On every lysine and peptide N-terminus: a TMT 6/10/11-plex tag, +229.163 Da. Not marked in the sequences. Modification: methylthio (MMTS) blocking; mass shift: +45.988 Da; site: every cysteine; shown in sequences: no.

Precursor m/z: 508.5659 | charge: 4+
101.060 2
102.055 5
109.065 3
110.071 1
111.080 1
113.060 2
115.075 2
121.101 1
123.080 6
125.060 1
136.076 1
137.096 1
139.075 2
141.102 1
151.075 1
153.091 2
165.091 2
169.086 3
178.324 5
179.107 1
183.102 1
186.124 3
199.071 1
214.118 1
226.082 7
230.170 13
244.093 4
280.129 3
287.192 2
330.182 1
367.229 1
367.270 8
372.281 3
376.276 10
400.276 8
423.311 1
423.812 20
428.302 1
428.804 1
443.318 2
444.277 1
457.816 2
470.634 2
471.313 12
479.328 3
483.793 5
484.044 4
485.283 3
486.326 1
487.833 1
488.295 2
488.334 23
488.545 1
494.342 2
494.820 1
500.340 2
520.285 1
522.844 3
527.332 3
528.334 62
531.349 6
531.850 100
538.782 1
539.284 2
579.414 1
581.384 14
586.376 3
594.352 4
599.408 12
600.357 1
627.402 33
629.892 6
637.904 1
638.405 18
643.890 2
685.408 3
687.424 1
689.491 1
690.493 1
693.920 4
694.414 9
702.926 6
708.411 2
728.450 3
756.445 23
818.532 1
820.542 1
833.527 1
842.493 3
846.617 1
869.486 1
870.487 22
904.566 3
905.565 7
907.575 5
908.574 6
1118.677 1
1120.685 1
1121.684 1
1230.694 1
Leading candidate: GLAGVENVSELKK
ID confidence: 99%
Other candidates: none in contention
PTMs: only the fixed ones
Elemental formula: C82[13C]12H162N19[15N]3O26
Intensity explained: 76%
Bonds covered: 12 of 12
Protein: Glycogen phosphorylase, muscle form (Pygm, Q9WUB3)
Location: 18-30
Organism: Mus musculus
Annotated peaks: 376.276 y1, 367.270 y2 2+, 846.617 y3, 423.812 y3 2+, 488.334 y4 2+, 531.850 y5 2+, 581.384 y6 2+, 638.405 y7 2+, 702.926 y8 2+, 287.192 b1, 400.276 b2, 471.313 b3, 528.334 b4, 627.402 b5, 756.445 b6, 870.487 b7, 479.328 y4-H2O 2+, 522.844 y5-H2O 2+, 629.892 y7-NH3 2+, 693.920 y8-H2O 2+, 694.414 y8-NH3 2+, 372.281 a2, 443.318 a3, 500.340 a4, 599.408 a5, 728.450 a6, 842.493 a7, 186.124 internal NV-CO, 214.118 internal NV, 226.082 internal EN-H2O, 244.093 internal EN, 687.424 internal SELK, 102.055 imm. E, 230.170 tag ion

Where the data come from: Species sampled: Mus musculus. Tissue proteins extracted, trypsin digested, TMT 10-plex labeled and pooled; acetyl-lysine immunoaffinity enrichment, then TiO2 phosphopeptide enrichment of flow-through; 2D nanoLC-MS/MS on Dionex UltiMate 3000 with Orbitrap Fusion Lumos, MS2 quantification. The sample: strain: C57BL/6J; material: quadriceps muscle; extract: TiO2 phosphopeptide enrichment (acetyl-lysine flow-through); sex: male; mixed groups: young, aged, aged + Corylin, pooled reference. Enzyme used for proteolysis: trypsin. Which instrument? Orbitrap Fusion Lumos.